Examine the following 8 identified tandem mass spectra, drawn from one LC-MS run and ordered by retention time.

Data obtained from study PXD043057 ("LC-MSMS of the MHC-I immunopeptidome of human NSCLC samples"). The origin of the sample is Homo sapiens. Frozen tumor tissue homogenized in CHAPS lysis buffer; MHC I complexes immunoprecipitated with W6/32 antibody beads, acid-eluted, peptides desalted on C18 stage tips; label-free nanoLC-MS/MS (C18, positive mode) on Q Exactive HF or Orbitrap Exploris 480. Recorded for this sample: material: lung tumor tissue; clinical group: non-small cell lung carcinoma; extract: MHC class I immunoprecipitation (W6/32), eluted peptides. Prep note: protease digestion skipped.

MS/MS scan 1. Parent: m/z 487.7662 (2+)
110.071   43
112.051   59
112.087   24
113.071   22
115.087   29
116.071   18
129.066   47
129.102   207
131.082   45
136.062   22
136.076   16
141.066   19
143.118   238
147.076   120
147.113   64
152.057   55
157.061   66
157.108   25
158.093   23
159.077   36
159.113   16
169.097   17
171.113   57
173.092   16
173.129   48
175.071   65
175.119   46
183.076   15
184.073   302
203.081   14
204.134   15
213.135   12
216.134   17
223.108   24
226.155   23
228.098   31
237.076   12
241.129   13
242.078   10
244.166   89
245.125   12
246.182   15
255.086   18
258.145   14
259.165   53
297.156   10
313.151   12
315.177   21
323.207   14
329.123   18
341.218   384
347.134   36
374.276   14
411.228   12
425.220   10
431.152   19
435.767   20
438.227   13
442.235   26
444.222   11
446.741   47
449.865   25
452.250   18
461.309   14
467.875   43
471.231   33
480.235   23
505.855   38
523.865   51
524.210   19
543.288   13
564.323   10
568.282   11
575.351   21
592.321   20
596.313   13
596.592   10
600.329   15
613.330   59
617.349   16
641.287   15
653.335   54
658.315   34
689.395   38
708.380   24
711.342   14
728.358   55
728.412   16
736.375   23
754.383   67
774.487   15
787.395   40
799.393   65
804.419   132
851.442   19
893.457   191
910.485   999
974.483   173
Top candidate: AVDNNSKVK
Confidence: fairly confident
Chemical formula: C40H71N13O15; Protein match: Anamorsin (CIAPIN1, Q6FI81); Protein positions: 102-110; Order taken from the database: none
Interpreted peaks: 147.113 = y1, 246.182 = y2, 374.276 = y3, 461.309 = y4, 575.351 = y5, 689.395 = y6, 804.419 = y7, 452.250 = y8(2+), 171.113 = b2, 129.102 = y1-18, 787.395 = y7-17, 711.342 = b7-18, 143.118 = a2, 258.145 = a3

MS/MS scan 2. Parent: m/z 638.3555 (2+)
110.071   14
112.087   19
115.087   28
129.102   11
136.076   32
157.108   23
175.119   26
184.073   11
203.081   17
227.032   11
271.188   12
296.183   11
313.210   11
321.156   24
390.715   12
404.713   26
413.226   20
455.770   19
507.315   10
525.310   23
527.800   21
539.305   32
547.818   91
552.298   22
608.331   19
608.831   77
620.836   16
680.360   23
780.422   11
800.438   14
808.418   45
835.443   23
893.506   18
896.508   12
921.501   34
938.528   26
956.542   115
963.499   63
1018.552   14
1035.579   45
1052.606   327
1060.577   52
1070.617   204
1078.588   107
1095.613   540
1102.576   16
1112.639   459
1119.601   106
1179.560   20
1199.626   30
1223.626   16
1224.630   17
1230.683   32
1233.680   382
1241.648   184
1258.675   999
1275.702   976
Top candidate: RRQQQQLRY
Confidence: fairly confident
Chemical formula: C53H90N22O15; Protein match: SAFB-like transcription modulator (SLTM, Q9NWH9); Protein positions: 710-718; Order taken from the database: none
Interpreted peaks: 835.443 = y6, 963.499 = y7, 1119.601 = y8, 313.210 = b2, 413.226 = b6(2+), 938.528 = b7, 547.818 = b8(2+), 321.156 = y2-17, 1102.576 = y8-17, 296.183 = b2-17, 552.298 = b4-17, 680.360 = b5-17, 808.418 = b6-17, 404.713 = b6-17(2+), 921.501 = b7-17, 539.305 = b8-17(2+), 1275.702 = p, 112.087 = imm. R-17, 136.076 = imm. Y

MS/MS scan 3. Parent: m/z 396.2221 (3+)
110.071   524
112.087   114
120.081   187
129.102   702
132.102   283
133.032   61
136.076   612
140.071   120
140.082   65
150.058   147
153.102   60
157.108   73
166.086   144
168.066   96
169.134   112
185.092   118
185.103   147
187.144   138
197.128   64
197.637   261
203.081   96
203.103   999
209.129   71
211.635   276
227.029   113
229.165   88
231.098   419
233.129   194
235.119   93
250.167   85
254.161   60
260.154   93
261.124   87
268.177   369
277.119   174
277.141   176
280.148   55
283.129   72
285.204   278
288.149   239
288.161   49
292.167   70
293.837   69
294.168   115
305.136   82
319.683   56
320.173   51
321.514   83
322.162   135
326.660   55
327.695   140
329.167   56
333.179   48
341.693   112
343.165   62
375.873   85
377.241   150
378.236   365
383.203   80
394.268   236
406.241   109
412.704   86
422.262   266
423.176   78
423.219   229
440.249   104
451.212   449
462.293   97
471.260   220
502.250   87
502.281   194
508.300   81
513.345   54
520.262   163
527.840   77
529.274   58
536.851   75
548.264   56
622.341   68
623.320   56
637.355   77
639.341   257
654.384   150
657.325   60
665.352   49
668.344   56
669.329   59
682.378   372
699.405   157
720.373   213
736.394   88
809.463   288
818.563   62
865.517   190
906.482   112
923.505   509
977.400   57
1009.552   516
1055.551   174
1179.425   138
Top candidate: KRHPYKMNL
Confidence: confident
Chemical formula: C53H87N17O12S; Protein match: PDZ and LIM domain protein 1 (PDLIM1, O00151); Protein positions: 98-106; Order taken from the database: K1-R2, K6-M7
Interpreted peaks: 132.102 = y1, 668.344 = y5, 383.203 = y6(2+), 285.204 = b2, 422.262 = b3, 211.635 = b3(2+), 682.378 = b5, 341.693 = b5(2+), 471.260 = b7(2+), 1055.551 = b8, 268.177 = b2-17, 665.352 = b5-17, 333.179 = b5-17(2+), 923.505 = b7-18, 394.268 = a3, 654.384 = a5, 520.262 = internal-PYKM, 110.071 = imm. H, 112.087 = imm. R-17, 136.076 = imm. Y
Likely also present: RMYPHRPVM (3+), giving 150.058 = y1, 288.149 = b2, 451.212 = b3, 502.281 = y4, 548.264 = b4, 639.341 = y5, 736.394 = y6

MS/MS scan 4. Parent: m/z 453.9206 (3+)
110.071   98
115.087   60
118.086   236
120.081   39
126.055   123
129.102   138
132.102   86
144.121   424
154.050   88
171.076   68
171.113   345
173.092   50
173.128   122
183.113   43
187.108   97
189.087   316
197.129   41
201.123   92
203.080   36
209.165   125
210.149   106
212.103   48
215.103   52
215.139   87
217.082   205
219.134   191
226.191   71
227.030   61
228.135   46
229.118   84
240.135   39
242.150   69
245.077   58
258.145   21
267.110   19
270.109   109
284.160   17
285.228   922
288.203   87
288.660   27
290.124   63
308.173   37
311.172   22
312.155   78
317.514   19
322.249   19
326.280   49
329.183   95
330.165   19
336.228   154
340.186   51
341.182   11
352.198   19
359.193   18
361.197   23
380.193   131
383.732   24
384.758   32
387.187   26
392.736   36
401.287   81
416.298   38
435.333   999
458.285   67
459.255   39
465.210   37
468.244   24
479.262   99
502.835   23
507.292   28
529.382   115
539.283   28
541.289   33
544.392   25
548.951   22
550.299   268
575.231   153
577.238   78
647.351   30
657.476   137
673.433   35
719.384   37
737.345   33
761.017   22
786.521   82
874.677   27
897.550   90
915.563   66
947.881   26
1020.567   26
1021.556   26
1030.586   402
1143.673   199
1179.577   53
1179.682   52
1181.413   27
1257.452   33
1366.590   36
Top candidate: SELDEEKKIRL
Confidence: confident
Chemical formula: C58H102N16O21; Protein match: SH3 domain-containing kinase-binding protein 1 (SH3KBP1, Q96B97); Protein positions: 639-649; Order taken from the database: S1-E2
Interpreted peaks: 132.102 = y1, 288.203 = y2, 401.287 = y3, 529.382 = y4, 657.476 = y5, 786.521 = y6, 915.563 = y7, 458.285 = y7(2+), 1030.586 = y8, 1143.673 = y9, 217.082 = b2, 330.165 = b3, 384.758 = y6-18(2+), 897.550 = y7-18, 312.155 = b3-18, 189.087 = a2, 387.187 = internal-EEK

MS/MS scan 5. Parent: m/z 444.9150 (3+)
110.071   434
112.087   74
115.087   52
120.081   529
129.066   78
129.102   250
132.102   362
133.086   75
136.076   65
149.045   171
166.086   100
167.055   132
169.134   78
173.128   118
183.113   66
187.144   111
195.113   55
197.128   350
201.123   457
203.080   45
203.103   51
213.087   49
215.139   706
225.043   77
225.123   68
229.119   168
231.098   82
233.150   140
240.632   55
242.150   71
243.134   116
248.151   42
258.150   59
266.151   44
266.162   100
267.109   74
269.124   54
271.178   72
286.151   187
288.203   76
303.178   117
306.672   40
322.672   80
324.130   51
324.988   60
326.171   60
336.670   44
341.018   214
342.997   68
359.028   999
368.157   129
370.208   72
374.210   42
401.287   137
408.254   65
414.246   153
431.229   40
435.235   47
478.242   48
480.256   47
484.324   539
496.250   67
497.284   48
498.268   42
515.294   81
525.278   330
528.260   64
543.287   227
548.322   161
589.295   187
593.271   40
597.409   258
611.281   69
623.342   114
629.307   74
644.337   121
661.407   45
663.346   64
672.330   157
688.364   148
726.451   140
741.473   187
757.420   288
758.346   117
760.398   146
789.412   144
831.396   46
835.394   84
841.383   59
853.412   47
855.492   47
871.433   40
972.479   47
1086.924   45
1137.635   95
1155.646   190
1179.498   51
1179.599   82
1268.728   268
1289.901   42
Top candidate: REKEELM(ox)LRL
Confidence: confident
Chemical formula: C56H101N17O18S; Protein match: Ezrin (EZR, P15311); Protein positions: 342-351; Order taken from the database: R1-E2
Interpreted peaks: 132.102 = y1, 288.203 = y2, 401.287 = y3, 548.322 = y4, 661.407 = y5, 286.151 = b2, 414.246 = b3, 543.287 = b4, 672.330 = b5, 336.670 = b5(2+), 271.178 = y2-17, 484.324 = y4-64, 266.151 = y4-17(2+), 597.409 = y5-64, 726.451 = y6-64, 855.492 = y7-64, 515.294 = y8-18(2+), 269.124 = b2-17, 525.278 = b4-18, 1137.635 = b9-64, 644.337 = a5, 112.087 = imm. R-17

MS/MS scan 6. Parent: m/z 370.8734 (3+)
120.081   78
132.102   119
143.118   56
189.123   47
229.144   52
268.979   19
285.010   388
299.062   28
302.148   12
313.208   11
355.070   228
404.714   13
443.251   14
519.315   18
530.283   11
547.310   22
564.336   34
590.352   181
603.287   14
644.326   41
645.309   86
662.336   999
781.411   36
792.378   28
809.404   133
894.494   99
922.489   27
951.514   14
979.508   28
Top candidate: RRFSDFLGL
Confidence: confident
Chemical formula: C51H79N15O13; Order taken from the database: F3-S4
Interpreted peaks: 132.102 = y1, 189.123 = y2, 313.208 = b2, 547.310 = b4, 662.336 = b5, 809.404 = b6, 922.489 = b7, 979.508 = b8, 443.251 = b3-17, 530.283 = b4-17, 644.326 = b5-18, 645.309 = b5-17, 792.378 = b6-17, 519.315 = a4, 781.411 = a6, 894.494 = a7, 951.514 = a8, 120.081 = imm. F

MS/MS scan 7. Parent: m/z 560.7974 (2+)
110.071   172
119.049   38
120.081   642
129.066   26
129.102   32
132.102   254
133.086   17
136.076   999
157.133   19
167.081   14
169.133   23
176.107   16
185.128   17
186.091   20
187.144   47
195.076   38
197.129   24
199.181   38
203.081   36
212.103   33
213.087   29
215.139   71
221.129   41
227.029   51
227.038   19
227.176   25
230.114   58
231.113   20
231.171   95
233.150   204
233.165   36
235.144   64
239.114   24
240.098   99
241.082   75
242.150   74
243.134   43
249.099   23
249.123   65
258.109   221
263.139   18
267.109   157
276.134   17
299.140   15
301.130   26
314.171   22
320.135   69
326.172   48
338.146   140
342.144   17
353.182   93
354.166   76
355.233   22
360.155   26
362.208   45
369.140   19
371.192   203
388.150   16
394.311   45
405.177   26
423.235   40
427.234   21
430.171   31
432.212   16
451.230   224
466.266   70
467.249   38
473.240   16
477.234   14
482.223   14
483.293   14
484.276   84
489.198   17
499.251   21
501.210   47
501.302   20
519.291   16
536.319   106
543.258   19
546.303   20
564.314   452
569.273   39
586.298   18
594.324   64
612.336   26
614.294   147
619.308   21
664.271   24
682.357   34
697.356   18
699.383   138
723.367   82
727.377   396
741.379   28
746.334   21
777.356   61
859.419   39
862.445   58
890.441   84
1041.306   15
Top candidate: QEILQEFTL
Confidence: confident
Chemical formula: C51H81N11O17; Protein match: Galactoside alpha-(1,2)-fucosyltransferase 2 (FUT2, Q10981); Protein positions: 162-170; Order taken from the database: Q1-E2
Interpreted peaks: 132.102 = y1, 233.150 = y2, 258.109 = b2, 371.192 = b3, 484.276 = b4, 612.336 = b5, 741.379 = b6, 215.139 = y2-18, 362.208 = y3-18, 619.308 = y5-18, 240.098 = b2-18, 241.082 = b2-17, 353.182 = b3-18, 354.166 = b3-17, 466.266 = b4-18, 467.249 = b4-17, 594.324 = b5-18, 723.367 = b6-18, 230.114 = a2, 355.233 = internal-ILQ, 405.177 = internal-QEF, 120.081 = imm. F
Likely also present: HEALLYYVL (2+), giving 231.171 = y2, 267.109 = b2, 338.146 = b3, 451.230 = b4, 564.314 = b5, 727.377 = b6, 890.441 = b7

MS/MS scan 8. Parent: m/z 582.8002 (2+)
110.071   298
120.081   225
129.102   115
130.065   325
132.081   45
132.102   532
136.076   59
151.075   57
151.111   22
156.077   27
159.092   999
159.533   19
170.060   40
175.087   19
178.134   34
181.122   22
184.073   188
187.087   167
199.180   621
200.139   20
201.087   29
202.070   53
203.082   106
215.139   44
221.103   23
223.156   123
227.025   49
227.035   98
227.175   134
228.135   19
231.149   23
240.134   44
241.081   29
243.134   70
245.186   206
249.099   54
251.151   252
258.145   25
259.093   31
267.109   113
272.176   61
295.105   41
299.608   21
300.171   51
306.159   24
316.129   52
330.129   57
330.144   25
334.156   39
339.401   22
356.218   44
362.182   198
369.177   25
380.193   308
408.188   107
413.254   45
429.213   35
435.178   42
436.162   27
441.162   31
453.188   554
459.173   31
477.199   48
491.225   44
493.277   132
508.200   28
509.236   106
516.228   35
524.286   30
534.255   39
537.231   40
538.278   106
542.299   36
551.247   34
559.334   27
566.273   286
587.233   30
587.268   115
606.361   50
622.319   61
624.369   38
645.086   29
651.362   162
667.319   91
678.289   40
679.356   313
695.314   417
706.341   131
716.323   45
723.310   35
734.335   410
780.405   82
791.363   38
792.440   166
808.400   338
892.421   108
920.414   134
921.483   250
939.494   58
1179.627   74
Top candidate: KEEEAFWLL
Confidence: confident
Chemical formula: C56H81N11O16; Order taken from the database: K1-E2
Interpreted peaks: 132.102 = y1, 245.186 = y2, 258.145 = b2, 516.228 = b4, 587.268 = b5, 734.335 = b6, 920.414 = b7, 227.175 = y2-18, 413.254 = y3-18, 240.134 = b2-18, 369.177 = b3-18, 716.323 = b6-18, 706.341 = a6, 892.421 = a7, 330.129 = internal-EEA, 459.173 = internal-EEEA, 477.199 = internal-EEAF, 120.081 = imm. F, 159.092 = imm. W